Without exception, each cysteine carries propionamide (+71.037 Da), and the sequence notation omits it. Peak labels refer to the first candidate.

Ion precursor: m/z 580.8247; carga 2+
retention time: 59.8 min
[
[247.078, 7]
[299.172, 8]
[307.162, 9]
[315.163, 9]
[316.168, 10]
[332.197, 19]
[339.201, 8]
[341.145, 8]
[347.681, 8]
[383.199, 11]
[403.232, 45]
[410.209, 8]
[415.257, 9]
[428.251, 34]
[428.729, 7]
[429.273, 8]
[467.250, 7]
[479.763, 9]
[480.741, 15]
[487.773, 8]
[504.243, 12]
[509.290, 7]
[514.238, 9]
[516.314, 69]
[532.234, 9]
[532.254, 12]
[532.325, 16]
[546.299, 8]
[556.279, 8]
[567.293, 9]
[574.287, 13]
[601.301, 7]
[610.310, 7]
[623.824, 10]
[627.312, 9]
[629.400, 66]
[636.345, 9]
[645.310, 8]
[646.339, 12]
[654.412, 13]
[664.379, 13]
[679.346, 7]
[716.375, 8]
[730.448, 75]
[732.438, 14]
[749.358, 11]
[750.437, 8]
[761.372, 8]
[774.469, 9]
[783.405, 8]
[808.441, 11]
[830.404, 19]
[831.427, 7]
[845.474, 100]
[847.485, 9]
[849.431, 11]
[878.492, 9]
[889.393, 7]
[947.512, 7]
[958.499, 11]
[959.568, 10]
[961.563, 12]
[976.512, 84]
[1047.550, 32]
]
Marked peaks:
299.172  internal LAN
315.163  y3-17
316.168  b3
332.197  y3
403.232  y4
479.763  y9-18(2+)
514.238  b5-18
516.314  y5
627.312  b6-18
629.400  y6
730.448  y7
845.474  y8
958.499  y9-18
976.512  y9
1047.550  y10
Peptide matches:
  LAMDTILANAK (high, 99%)
Modifications: none
Explained intensity: 53%
Protein match: Glucosamine-6-phosphate deaminase 2 (GNPDA2, Q8TDQ7)
Protein positions: 162-172
Cleavage: one end was not made by the enzyme
Order taken from the database: N9-K11

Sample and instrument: The specimen is from Homo sapiens. Sample details: material: cerebral cortex; clinical group: chronic traumatic encephalopathy; extract: sarkosyl-insoluble fraction. The peptides result from digestion with trypsin. Source instrument: timsTOF Pro.